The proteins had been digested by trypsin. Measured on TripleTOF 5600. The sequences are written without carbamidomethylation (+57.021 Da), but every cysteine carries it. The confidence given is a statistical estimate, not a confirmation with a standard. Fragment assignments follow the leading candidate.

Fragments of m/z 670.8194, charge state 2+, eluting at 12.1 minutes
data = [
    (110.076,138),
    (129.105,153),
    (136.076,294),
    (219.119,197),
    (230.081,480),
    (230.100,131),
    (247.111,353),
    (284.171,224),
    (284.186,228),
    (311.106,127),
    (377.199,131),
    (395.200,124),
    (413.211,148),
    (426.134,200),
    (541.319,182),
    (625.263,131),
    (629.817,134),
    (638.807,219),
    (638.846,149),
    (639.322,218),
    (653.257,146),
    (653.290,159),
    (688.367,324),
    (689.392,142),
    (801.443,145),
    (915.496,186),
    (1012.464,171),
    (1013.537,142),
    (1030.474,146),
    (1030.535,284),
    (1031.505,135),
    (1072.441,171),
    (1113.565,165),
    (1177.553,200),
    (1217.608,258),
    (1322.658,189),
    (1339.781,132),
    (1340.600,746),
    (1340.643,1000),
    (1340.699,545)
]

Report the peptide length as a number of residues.
A total of 10 residues.

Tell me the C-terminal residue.
Lysine (K).

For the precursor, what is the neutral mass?
Take the m/z, subtract 1.00728, multiply what remains by 2, and you get 1339.624 Da.

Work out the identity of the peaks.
{"y2 +HK": 284.171, "y3 +E": 413.211, "y4 +K": 541.319, "y5 +F": 688.367, "y7 +NI": 915.496, "y8 +D": 1030.535, "y9 +M(+15.99)": 1177.553, "b2 +YM(+15.99)": 311.106, "b3 +D": 426.134, "b5 +NI": 653.257, "y3-H2O": 395.200, "y9-CH4SO": 1113.565, "a5": 625.263, "immonium Y": 136.076}

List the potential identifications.
YM(+15.99)DNIFKEHK
Assignment confidence: 99%
Alternative assignments: none found

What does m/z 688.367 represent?
The ion y5 gives the peak at m/z 688.367; it corresponds to the last 5 residues (FKEHK), charge 1+.

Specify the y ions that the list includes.
y2, y3, y4, y5, y7, y8 and y9.

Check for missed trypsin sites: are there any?
The missed-cleavage count is 1, with no cut after K7.

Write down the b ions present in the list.
b2, b3 and b5.